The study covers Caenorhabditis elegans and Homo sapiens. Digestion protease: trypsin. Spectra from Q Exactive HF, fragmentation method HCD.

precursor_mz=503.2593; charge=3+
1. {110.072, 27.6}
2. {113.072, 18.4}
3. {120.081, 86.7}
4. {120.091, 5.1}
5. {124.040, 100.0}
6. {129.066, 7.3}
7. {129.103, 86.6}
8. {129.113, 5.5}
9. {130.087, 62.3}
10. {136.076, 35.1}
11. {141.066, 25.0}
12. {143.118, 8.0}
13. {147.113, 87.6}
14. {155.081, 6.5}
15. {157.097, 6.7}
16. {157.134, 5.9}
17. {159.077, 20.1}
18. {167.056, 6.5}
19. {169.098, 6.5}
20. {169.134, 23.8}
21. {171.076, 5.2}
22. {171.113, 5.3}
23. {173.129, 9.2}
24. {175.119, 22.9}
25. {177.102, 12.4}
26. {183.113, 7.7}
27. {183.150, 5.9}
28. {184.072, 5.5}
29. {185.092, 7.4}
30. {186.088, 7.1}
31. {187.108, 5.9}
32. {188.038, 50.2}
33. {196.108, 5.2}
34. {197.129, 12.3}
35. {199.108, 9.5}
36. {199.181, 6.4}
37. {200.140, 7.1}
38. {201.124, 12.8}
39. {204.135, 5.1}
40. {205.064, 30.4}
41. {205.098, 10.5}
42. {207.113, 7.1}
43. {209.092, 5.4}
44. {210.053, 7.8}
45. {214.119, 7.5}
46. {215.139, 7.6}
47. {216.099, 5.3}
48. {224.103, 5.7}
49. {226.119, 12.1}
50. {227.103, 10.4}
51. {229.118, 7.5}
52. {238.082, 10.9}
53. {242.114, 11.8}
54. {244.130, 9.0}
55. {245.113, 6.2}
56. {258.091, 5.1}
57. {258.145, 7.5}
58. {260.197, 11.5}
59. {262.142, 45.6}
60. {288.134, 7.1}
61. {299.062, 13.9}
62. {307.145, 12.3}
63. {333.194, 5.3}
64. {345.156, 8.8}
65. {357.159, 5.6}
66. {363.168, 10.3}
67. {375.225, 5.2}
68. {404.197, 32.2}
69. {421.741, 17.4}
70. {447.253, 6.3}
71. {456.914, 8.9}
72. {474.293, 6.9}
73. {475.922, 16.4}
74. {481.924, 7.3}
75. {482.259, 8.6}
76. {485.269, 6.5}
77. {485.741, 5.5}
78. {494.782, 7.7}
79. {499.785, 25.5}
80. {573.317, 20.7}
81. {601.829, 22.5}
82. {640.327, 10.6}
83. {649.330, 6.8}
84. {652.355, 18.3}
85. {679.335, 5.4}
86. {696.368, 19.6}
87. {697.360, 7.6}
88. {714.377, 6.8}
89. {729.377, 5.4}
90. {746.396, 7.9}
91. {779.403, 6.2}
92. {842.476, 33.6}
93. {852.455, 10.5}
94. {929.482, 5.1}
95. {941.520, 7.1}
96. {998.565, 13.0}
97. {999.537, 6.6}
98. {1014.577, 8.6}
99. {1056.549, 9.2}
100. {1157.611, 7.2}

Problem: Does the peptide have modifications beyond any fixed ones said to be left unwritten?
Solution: Yes, it carries oxidation on M2.

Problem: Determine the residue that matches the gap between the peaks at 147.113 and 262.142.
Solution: Observed 115.029, residue mass 115.027, matched to aspartate (D).

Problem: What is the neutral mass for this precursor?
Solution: 1506.756 Da, found by subtracting 1.00728 from the m/z and multiplying the difference by 3.

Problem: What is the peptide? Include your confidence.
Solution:
1) GM(+15.99)TGFGVPRDVIDK: near certain, 99%

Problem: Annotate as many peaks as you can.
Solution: 147.113: y1, 262.142: y2, 375.225: y3, 474.293: y4, 842.476: y7, 421.741: y7^2, 998.565: y9, 499.785: y9^2, 573.317: y10^2, 601.829: y11^2, 652.355: y12^2, 205.064: b2, 129.103: y1-H2O, 130.087: y1-NH3, 244.130: y2-H2O, 245.113: y2-NH3, 141.066: b2-CH4SO, 242.114: b3-CH4SO, 481.924: precursor-CH4SO^3, 363.168: int. TGFG, 696.368: int. PRDVID, 120.081: immonium F, 129.113: immonium R, 482.259: precursor-CH4SO^3+i

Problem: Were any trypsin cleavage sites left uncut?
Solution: No cut occurred after R9, so the count is 1.